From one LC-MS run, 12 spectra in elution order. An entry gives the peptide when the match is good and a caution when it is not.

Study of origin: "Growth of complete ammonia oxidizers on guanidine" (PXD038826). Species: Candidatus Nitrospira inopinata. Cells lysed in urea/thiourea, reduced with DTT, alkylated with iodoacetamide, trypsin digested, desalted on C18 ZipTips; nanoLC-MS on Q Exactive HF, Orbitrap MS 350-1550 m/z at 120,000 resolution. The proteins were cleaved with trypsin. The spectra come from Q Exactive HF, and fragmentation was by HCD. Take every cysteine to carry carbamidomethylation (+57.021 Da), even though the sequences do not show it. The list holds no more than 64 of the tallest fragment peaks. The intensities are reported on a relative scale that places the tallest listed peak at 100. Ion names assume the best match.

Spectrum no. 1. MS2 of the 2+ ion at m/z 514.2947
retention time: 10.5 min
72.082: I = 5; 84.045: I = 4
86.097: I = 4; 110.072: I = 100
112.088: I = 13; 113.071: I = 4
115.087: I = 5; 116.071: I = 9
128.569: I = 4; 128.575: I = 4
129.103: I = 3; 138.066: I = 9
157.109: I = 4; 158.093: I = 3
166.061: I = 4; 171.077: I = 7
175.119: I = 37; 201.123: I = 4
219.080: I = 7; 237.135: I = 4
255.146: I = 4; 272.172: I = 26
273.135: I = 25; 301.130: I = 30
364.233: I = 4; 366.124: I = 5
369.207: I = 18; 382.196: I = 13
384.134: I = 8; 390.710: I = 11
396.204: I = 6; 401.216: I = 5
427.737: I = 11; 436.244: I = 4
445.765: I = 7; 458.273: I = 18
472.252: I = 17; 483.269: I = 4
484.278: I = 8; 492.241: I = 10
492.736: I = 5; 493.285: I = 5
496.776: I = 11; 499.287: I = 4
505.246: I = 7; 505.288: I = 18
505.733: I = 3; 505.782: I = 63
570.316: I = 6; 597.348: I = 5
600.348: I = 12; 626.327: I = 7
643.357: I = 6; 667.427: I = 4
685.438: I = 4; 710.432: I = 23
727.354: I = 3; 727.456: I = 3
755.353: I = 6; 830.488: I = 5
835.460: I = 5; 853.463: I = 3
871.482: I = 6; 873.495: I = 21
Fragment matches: y1 (175.119), y4 (458.273), y6 (727.456), y6++ (364.233), y7++ (445.765), b2 (301.130), b4 (570.316), b7 (853.463), y1-H2O (157.109), y1-NH3 (158.093), y5-NH3 (597.348), y6-NH3 (710.432), y7-NH3 (873.495), b3-H2O (396.204), b7-H2O (835.460), a2 (273.135), precursor-H2O++ (505.288), precursor-NH3++ (505.782), Imm-V (72.082), Imm-L/I (86.097), Imm-H (110.072), Imm-R-NH3 (112.088)
Possible sequences:
* HYLRPVSR	65%
Observed mass: 1026.575 Da

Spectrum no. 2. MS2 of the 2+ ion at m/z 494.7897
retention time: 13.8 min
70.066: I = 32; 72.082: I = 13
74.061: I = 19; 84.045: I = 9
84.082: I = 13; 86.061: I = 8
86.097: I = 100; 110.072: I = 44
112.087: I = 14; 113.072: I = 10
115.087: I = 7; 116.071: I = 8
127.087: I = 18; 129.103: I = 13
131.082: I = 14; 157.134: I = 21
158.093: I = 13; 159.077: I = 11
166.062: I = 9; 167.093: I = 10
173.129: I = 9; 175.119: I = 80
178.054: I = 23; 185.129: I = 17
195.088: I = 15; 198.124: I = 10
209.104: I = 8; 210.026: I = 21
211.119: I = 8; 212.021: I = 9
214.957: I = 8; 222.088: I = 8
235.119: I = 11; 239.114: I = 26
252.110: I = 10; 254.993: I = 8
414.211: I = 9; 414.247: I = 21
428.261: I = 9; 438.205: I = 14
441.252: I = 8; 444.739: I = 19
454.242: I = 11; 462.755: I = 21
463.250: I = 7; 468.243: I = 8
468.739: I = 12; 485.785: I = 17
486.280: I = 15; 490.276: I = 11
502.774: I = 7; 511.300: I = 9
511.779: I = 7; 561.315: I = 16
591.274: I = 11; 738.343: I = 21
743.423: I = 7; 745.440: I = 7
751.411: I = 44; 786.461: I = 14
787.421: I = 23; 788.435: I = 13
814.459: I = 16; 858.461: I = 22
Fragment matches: y1 (175.119), y4 (414.247), y5 (561.315), b2 (185.129), b4 (428.261), b7 (743.423), b8 (814.459), y1-NH3 (158.093), y7-NH3 (787.421), y8-NH3 (858.461), a2 (157.134), a8 (786.461), precursor-H2O++ (485.785), precursor-NH3++ (486.280), Imm-P (70.066), Imm-L/I (86.097), Imm-R-NH3 (112.087)
Possible sequences:
* IASRFPAAR	80%
Observed mass: 987.565 Da

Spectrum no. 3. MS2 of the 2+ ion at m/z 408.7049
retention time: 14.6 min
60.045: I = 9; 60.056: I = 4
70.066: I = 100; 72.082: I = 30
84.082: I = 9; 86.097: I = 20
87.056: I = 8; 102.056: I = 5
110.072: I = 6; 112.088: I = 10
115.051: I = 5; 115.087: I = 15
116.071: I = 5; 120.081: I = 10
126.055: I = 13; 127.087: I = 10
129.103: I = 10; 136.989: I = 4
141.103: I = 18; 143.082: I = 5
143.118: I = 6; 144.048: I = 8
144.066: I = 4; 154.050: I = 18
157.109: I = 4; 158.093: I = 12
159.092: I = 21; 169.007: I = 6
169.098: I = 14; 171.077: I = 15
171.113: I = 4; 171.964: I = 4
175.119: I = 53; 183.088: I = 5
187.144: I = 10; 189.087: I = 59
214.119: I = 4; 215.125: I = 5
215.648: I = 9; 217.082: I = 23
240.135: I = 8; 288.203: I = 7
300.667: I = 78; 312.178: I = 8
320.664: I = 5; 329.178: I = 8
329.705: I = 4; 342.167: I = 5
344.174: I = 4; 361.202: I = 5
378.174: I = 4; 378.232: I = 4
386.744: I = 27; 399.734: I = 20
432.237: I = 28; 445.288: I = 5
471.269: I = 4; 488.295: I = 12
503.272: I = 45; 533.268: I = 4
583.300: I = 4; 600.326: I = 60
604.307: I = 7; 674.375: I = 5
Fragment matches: y1 (175.119), y2 (361.202), y3 (432.237), y4 (503.272), y5 (600.326), y5++ (300.667), b2 (217.082), y1-H2O (157.109), y1-NH3 (158.093), y2-NH3 (344.174), y5-NH3 (583.300), a1 (60.045), a2 (189.087), internal AA-CO (115.087), internal PA-CO (141.103), internal AA (143.082), internal PA (169.098), internal PAA (240.135), Imm-P (70.066), Imm-E (102.056), Imm-R-NH3 (112.088), Imm-W (159.092)
Possible sequences:
* SEPAAWR	85%
Modifications: none
Elemental formula: C36H53N11O11
Precursor error: +3.2 ppm
Observed mass: 815.395 Da

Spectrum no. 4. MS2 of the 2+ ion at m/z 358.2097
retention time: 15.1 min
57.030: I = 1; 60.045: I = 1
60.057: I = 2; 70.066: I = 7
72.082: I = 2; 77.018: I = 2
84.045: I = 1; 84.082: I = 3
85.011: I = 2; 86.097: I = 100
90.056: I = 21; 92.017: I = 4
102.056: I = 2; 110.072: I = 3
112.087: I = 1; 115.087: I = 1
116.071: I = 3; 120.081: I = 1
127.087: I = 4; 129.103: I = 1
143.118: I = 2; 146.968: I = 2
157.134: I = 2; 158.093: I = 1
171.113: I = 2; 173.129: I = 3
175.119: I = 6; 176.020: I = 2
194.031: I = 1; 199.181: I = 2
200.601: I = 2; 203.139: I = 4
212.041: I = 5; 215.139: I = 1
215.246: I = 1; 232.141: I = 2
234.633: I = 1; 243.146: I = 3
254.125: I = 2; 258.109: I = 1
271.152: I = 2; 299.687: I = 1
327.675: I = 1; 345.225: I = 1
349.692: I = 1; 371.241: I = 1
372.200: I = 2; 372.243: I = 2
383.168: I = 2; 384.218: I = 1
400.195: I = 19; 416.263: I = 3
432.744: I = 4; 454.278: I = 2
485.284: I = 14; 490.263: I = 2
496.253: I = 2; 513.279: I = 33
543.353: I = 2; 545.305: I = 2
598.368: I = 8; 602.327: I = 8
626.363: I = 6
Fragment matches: y1 (175.119), y2 (232.141), y3 (345.225), y4 (416.263), y5 (545.305), y6 (602.327), b2 (171.113), y1-NH3 (158.093), a2 (143.118), precursor-NH3++ (349.692), internal GEA (258.109), Imm-E-H2O (84.045), Imm-L/I (86.097), Imm-E (102.056), Imm-R-NH3 (112.087)
Possible sequences:
* LGEALGR	90%
Modifications: none
Elemental formula: C30H54N10O10
Precursor error: +3.4 ppm
Observed mass: 714.405 Da

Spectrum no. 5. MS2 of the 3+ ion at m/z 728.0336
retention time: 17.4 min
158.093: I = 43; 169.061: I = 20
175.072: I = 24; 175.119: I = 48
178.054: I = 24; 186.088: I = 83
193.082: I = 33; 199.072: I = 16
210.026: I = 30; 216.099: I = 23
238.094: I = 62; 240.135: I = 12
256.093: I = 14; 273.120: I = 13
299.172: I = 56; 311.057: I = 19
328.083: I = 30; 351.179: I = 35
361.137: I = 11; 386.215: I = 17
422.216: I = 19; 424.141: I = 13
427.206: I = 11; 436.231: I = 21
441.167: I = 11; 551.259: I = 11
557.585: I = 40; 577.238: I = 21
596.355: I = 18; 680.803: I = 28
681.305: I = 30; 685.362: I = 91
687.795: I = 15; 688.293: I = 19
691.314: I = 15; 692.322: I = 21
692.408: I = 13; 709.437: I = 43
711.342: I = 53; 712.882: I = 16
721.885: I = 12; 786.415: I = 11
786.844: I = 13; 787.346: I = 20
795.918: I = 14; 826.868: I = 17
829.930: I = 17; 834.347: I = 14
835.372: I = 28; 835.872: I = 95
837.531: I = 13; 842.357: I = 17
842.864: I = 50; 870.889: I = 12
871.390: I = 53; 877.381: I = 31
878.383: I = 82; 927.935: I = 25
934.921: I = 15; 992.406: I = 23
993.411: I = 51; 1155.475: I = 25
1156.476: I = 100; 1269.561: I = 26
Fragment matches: y2 (193.082), b3 (386.215), b5 (596.355), b6 (709.437), b7 (837.531), b13++ (721.885), y2-H2O (175.072), y4-NH3 (361.137), b6-NH3 (692.408), b13-H2O++ (712.882), b14-H2O++ (786.415), b15-H2O++ (829.930)
Possible sequences:
* QTRPILKEQSSSSFSQGQSS	90%
Modifications: none
Elemental formula: C90H148N28O35
Precursor error: +5.9 ppm
Observed mass: 2181.079 Da

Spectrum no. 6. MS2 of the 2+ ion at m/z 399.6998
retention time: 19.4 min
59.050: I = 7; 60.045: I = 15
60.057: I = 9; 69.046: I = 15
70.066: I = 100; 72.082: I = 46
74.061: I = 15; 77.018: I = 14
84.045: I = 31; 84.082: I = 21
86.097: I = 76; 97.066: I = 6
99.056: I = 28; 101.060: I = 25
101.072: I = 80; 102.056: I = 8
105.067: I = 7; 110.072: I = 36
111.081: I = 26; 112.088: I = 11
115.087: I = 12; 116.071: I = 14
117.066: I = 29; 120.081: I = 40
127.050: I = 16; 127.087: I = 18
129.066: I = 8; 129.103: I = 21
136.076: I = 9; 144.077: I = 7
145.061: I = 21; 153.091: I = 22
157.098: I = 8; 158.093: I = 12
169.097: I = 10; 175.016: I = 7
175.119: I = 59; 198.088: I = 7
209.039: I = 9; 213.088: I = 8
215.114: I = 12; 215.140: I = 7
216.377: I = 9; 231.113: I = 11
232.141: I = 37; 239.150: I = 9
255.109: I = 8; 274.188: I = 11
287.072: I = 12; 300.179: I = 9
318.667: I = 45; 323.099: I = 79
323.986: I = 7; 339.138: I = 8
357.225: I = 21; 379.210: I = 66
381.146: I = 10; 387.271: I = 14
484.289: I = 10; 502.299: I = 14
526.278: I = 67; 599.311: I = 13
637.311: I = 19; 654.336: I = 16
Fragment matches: y1 (175.119), y2 (232.141), y3 (379.210), y4 (526.278), y5 (654.336), b2 (145.061), y1-NH3 (158.093), y2-NH3 (215.114), y5-NH3 (637.311), b2-H2O (127.050), b3-H2O (255.109), a2 (117.066), Imm-S (60.045), Imm-Q-NH3 (84.045), Imm-Q (101.072), Imm-R-NH3 (112.088), Imm-F (120.081)
Possible sequences:
* GSQFFGR	90%
Modifications: none
Elemental formula: C36H51N11O10
Precursor error: +3.8 ppm
Observed mass: 797.385 Da

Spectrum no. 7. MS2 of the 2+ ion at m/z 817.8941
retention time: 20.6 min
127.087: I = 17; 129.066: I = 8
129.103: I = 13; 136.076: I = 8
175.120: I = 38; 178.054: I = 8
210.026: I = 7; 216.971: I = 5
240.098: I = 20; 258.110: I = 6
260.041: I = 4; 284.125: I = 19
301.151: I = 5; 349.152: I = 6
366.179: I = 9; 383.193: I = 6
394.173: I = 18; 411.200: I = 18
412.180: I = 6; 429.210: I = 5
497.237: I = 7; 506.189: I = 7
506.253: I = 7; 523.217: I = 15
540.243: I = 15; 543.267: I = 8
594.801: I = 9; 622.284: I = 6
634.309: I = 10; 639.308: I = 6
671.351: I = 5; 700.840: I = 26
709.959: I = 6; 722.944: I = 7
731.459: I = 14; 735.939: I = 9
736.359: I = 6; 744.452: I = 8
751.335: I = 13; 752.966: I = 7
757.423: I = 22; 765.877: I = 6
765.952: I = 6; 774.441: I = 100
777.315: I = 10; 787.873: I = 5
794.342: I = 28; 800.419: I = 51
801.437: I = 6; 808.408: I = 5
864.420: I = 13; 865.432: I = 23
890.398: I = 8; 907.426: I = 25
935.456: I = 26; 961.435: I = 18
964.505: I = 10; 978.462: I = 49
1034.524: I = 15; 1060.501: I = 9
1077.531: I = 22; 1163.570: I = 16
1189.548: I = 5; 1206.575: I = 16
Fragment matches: y1 (175.120), y5 (671.351), y6 (808.408), y7 (865.432), y8 (964.505), y10++ (594.801), y12++ (700.840), y13++ (736.359), Imm-Y (136.076)
Possible sequences:
* YAPDSHVGHYYLGR	90%
Modifications: none
Elemental formula: C75H103N21O21
Precursor error: +6.1 ppm
Observed mass: 1633.774 Da

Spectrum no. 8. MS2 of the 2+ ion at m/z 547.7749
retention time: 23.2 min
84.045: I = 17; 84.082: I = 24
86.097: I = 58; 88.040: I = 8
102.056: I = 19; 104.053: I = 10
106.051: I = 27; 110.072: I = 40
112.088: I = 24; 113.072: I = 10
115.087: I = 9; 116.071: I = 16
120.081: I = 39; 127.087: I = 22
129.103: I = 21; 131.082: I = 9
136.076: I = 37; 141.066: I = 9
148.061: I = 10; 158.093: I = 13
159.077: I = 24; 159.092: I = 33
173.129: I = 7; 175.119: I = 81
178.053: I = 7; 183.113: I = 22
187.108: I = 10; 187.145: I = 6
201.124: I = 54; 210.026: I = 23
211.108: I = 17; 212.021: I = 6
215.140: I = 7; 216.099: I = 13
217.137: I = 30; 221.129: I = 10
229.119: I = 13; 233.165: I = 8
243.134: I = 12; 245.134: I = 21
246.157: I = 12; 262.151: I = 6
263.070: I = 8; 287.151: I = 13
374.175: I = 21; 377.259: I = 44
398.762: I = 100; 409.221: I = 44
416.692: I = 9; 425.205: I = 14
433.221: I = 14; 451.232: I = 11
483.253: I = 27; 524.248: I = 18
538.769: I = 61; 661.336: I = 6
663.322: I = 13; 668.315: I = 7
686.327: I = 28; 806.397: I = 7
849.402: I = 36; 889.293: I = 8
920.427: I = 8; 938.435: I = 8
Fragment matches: y1 (175.119), y2 (262.151), y3 (409.221), y4 (524.248), y7++ (483.253), b2 (229.119), b5 (686.327), b7 (920.427), y1-NH3 (158.093), y5-NH3 (663.322), y6-NH3 (849.402), y6-NH3++ (425.205), b2-H2O (211.108), b5-H2O (668.315), a1 (102.056), a2 (201.124), precursor-H2O++ (538.769), Imm-E-H2O (84.045), Imm-D (88.040), Imm-R-NH3 (112.088), Imm-F (120.081), Imm-W (159.092)
Possible sequences:
* EVWRDFSR	90%
Modifications: none
Elemental formula: C49H71N15O14
Precursor error: +4.3 ppm
Observed mass: 1093.535 Da

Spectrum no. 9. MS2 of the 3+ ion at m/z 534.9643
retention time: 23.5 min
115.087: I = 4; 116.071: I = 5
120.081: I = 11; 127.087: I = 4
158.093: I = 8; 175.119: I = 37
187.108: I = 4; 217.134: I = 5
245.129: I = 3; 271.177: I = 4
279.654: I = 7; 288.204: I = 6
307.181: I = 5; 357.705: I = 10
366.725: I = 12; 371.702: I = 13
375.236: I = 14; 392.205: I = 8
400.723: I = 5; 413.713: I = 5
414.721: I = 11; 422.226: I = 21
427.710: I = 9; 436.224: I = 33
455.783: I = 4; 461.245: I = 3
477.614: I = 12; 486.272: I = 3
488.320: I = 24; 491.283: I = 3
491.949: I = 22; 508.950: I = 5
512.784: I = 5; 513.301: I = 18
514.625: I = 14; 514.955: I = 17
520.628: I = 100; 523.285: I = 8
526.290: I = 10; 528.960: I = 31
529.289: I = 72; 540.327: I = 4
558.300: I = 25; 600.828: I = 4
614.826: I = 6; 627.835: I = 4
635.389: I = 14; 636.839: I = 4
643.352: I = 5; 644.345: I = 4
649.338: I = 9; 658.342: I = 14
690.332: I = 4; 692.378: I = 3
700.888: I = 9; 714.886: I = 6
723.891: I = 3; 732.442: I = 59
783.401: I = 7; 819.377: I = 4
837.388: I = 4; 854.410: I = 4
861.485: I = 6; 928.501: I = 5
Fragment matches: y1 (175.119), y5 (461.245), y6 (558.300), y6++ (279.654), y15++ (723.891), b5 (540.327), b15++ (714.886), y1-NH3 (158.093), y13-H2O++ (636.839), b8-NH3++ (414.721), b9-H2O (928.501), precursor-H2O+++ (528.960), precursor-NH3+++ (529.289), Imm-F (120.081)
Possible sequences:
* RVGVQFTGTVPGGATR	40%
Observed mass: 1601.871 Da

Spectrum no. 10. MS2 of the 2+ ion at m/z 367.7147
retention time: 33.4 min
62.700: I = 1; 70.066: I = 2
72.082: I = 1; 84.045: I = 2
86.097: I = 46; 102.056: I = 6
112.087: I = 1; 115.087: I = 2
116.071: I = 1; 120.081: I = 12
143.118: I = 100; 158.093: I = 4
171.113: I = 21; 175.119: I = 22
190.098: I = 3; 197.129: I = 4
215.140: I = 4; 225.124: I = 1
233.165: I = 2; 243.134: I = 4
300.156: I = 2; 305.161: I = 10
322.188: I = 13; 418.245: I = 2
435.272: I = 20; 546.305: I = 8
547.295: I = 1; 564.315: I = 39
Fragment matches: none made
Possible sequences: unknown
Observed mass: 733.415 Da

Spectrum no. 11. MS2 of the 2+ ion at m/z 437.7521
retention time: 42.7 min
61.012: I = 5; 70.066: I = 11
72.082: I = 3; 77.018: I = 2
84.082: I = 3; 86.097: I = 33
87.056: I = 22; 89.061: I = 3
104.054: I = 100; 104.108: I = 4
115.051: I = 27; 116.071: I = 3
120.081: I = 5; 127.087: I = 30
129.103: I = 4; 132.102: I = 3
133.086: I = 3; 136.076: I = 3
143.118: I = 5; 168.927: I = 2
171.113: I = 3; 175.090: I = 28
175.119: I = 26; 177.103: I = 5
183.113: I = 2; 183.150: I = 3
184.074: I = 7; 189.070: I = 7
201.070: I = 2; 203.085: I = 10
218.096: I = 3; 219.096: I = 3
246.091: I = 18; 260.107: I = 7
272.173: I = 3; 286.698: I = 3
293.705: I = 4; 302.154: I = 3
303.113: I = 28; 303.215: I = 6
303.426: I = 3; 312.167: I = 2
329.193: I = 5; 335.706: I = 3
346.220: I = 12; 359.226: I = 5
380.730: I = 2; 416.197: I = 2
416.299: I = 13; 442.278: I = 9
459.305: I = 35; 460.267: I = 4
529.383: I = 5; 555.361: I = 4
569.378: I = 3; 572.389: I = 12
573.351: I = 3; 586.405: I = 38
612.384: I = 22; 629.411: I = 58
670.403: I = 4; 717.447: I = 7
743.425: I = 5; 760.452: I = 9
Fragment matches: none made
Possible sequences: not identified
Observed mass: 873.490 Da

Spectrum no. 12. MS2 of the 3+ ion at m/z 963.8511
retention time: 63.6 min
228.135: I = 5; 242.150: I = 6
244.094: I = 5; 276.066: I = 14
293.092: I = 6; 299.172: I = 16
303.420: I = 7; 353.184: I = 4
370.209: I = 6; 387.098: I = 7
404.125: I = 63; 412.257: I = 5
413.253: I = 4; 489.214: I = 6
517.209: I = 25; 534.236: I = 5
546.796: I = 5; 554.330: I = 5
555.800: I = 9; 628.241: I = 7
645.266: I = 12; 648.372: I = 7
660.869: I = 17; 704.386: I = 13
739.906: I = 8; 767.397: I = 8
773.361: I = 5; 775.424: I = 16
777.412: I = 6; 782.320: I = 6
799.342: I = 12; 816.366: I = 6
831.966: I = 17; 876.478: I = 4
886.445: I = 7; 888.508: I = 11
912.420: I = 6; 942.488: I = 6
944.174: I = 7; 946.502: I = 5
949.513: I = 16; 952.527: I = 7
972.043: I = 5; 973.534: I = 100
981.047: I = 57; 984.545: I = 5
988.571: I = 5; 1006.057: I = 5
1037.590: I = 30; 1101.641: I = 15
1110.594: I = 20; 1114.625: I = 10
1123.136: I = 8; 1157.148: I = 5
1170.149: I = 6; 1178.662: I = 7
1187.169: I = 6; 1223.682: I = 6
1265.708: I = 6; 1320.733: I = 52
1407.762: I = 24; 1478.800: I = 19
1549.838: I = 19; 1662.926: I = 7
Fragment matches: none made
Possible sequences: no peptide assigned
Observed mass: 2888.531 Da